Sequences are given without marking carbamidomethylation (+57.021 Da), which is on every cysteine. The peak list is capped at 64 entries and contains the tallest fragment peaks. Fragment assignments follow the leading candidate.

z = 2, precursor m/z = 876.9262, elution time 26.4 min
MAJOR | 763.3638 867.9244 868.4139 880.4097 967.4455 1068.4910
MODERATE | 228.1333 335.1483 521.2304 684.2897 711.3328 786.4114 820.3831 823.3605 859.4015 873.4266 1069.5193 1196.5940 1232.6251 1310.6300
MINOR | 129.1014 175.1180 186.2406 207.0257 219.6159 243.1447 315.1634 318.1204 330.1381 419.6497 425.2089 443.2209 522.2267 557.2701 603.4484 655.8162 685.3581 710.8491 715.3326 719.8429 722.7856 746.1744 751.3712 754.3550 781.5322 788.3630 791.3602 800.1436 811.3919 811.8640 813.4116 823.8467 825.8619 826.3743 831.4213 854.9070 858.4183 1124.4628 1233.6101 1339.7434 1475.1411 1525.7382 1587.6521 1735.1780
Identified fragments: y1 175.12; b2 228.13; internal NK 243.14; b3 315.16; y2-NH3 318.12; internal NSQ 330.14; y2 335.15; b4-H2O 425.21; b4 443.22; y3 521.23; b5 557.27; y10^2 655.82; y4 684.29; b6 685.36; y11-H2O^2 710.85; y11-NH3^2 711.33; y11^2 719.84; y12-H2O^2 754.36; y12^2 763.36; b7 786.41; y13-H2O^2 811.39; y13-NH3^2 811.86; y13^2 820.38; p-H2O^2 867.92; p-NH3^2 868.41; b8 873.43; y6 880.41; y7 967.45; y8 1068.49; y9 1196.59; b11 1232.63; y10 1310.63; y12 1525.74
Call: LNSQNKTSPVYWCR
Confidence: very strong
Modifications: only the fixed ones | Chemical formula: C76H117N23O23S | Theoretical neutral mass: 1751.8413 Da | Error: -2.0 ppm | Matched intensity: 78% | Bond coverage: 12 of 13 | Neutral mass: 1751.838 Da | Order taken from the database: P9-V10

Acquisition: Sample details: run type: standard. Fragment ions were generated by HCD. The peptides are synthetic standards.